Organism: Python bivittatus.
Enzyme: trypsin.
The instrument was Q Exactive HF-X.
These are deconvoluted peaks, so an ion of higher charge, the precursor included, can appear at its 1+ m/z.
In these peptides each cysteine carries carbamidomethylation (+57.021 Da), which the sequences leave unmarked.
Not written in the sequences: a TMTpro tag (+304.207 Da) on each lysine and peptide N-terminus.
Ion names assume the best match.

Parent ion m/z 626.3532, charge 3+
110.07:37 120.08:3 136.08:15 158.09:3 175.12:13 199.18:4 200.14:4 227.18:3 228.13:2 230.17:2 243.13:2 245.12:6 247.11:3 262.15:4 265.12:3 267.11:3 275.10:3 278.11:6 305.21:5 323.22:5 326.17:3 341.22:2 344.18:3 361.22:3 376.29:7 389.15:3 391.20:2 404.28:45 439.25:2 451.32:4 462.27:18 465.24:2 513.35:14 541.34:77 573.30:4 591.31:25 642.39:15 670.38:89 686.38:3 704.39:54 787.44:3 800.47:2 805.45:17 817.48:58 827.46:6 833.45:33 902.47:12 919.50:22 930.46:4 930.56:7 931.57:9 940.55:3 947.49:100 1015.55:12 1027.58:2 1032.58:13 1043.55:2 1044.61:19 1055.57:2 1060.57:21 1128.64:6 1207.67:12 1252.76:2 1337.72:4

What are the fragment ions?
175.12 y1, 262.15 y2, 361.22 y3, 462.27 y4, 591.31 y5, 704.39 y6, 817.48 y7, 930.56 y8, 1044.61 y9, 1207.67 y10, 404.28 b1, 541.34 b2, 670.38 b3, 833.45 b4, 947.49 b5, 1060.57 b6, 158.09 y1-17, 245.12 y2-17, 573.30 y5-18, 686.38 y6-18, 1027.58 y9-17, 930.46 b5-17, 465.24 b5-18^2+, 1043.55 b6-17, 376.29 a1, 513.35 a2, 642.39 a3, 805.45 a4, 919.50 a5, 1032.58 a6, 199.18 IL-28 internal, 200.14 NI-28 internal, 227.18 IL internal, 228.13 NI internal, 243.13 LE internal, 267.11 HE internal, 278.11 YN internal, 326.17 LET-18 internal, 341.22 NIL internal, 344.18 LET internal, 391.20 YNI internal, 110.07 imm H, 136.08 imm Y, 305.21 cleaved tag

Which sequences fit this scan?
VHEYNILLETVSR [0.99]

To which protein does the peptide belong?
Alpha-2-macroglobulin receptor-associated protein (LRPAP1, A0A9F2RE08), residues 91 to 103.

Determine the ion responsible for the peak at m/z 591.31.
m/z 591.31: y5, the last 5 residues (ETVSR), charge 1+.

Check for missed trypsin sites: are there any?
It has none.